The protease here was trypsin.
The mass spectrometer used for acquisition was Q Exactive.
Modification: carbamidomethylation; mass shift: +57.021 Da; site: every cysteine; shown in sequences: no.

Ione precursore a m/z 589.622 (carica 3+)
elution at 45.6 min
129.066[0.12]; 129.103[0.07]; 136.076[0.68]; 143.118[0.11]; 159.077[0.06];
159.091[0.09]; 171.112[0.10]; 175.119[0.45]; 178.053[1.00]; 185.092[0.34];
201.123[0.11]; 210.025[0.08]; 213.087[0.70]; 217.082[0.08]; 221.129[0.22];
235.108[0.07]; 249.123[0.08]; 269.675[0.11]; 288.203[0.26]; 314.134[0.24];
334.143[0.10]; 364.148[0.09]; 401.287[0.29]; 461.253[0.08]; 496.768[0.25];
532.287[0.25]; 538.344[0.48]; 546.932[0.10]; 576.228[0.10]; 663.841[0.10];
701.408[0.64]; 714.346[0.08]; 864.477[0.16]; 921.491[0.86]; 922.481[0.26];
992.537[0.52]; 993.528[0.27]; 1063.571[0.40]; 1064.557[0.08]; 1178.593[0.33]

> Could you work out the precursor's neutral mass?
From (m/z − 1.00728) × 3 we get 1765.844 Da.

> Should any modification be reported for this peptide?
No, none.

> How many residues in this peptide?
Residues: 16.

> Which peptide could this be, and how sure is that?
GAPDTFDAAGYYHLIR (prob. 0.99)

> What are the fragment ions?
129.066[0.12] b(2); 129.103[0.07] ?; 136.076[0.68] imm Y; 143.118[0.11] ?; 159.077[0.06] ?;
159.091[0.09] ?; 171.112[0.10] ?; 175.119[0.45] y(1); 178.053[1.00] ?; 185.092[0.34] PD-CO internal;
201.123[0.11] ?; 210.025[0.08] ?; 213.087[0.70] PD internal; 217.082[0.08] DT internal; 221.129[0.22] TF-CO internal;
235.108[0.07] ?; 249.123[0.08] TF internal; 269.675[0.11] y(4)(2+); 288.203[0.26] y(2); 314.134[0.24] PDT internal;
334.143[0.10] ?; 364.148[0.09] DTF internal; 401.287[0.29] y(3); 461.253[0.08] y(7)(2+); 496.768[0.25] y(8)(2+);
532.287[0.25] y(9)(2+); 538.344[0.48] y(4); 546.932[0.10] y(14)(3+); 576.228[0.10] PDTFD internal; 663.841[0.10] ?;
701.408[0.64] y(5); 714.346[0.08] ?; 864.477[0.16] y(6); 921.491[0.86] y(7); 922.481[0.26] ?;
992.537[0.52] y(8); 993.528[0.27] ?; 1063.571[0.40] y(9); 1064.557[0.08] ?; 1178.593[0.33] y(10)